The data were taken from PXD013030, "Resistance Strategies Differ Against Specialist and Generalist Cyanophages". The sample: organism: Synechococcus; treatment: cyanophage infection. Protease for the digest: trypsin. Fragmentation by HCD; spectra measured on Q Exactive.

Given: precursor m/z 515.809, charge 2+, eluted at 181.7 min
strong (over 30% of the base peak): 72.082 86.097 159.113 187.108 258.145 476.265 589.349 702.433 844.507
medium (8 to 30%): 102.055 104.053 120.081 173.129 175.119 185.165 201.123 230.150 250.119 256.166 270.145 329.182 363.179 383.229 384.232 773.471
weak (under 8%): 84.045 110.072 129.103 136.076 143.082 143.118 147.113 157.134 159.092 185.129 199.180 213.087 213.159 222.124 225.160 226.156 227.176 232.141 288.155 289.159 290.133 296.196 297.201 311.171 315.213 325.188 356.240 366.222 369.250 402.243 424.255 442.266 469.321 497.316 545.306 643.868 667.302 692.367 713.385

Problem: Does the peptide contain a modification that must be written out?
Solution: No, none to report.

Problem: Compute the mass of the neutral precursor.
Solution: With 1.00728 as the proton mass, (m/z − 1.00728) × 2 = 1029.603 Da.

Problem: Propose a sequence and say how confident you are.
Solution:
1) SVAALLLMGR (99%)

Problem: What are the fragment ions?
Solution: a2 159.11, imm. L/I 86.10, y8 844.51, b2 187.11, y5 589.35, y4 476.27, y6 702.43, b3 258.15, imm. V 72.08, y7 773.47, b4 329.18, y3 363.18, a3 230.15, y1 175.12, imm. M 104.05, AAL internal 256.17, b4-H2O 311.17, y2 232.14, b5-H2O 424.26, AL internal 185.13, LL internal 227.18, LL-CO internal 199.18, AA internal 143.08, b5 442.27, AL-CO internal 157.13, AALL internal 369.25

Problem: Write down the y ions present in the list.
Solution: y1, y2, y3, y4, y5, y6, y7 and y8.

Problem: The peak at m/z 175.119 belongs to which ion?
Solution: m/z 175.119, ion y1, the last residue (R), charge 1+.

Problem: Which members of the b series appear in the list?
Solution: b2, b3, b4 and b5.

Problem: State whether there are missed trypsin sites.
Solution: No missed cleavages.